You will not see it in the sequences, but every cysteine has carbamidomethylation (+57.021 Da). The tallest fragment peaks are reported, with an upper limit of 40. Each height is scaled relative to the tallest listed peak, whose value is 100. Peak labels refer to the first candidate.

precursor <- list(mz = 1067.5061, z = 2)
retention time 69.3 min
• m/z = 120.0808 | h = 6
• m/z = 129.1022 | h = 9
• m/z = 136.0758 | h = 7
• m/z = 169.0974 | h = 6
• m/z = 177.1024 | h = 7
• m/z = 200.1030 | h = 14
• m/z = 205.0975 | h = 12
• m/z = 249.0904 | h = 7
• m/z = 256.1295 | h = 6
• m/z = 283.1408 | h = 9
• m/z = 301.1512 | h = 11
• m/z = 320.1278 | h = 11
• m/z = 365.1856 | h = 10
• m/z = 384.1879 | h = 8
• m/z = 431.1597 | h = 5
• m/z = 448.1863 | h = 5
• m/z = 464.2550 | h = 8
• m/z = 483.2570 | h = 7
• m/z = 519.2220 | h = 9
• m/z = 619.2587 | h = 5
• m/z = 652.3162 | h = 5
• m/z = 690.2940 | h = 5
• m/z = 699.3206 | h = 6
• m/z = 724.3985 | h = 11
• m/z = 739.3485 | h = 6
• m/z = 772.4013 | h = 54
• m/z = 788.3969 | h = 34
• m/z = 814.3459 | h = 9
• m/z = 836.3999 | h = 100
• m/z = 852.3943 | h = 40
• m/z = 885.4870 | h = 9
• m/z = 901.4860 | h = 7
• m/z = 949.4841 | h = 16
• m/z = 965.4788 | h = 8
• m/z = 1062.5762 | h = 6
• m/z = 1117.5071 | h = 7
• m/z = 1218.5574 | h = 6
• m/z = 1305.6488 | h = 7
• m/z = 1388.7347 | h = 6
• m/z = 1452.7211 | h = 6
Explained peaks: {"365.1856": "y3", "464.2550": "y4", "652.3162": "y6", "739.3485": "y7", "836.3999": "y8", "949.4841": "y9", "1062.5762": "y10", "1305.6488": "y12", "1452.7211": "y13", "200.1030": "b2", "301.1512": "b3", "448.1863": "b4", "519.2220": "b5", "129.1022": "y1-H2O", "772.4013": "y8-CH4SO", "885.4870": "y9-CH4SO", "283.1408": "b3-H2O", "384.1879": "b4-CH4SO", "431.1597": "b4-NH3", "249.0904": "int. TM(+15.99)", "320.1278": "int. TM(+15.99)A", "619.2587": "int. PSGMVM(+15.99)", "120.0808": "imm(F)", "136.0758": "imm(Y)"}
Assignment: AQTM(+15.99)AYFDQLIPSGMVM(+15.99)AK 0.99
PTMs: oxidation on M4 and oxidation on M17
Theoretical neutral mass: 2132.9945 Da
Precursor error: +1.5 ppm
Bond coverage: 13 of 18
Order taken from the database: A1-Q2, D8-Q9, G14-M15, M17-K19

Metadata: This one is from Dehalobacter restrictus. The enzyme used for digestion was trypsin. Which instrument and fragmentation? Orbitrap Exploris 480 and HCD.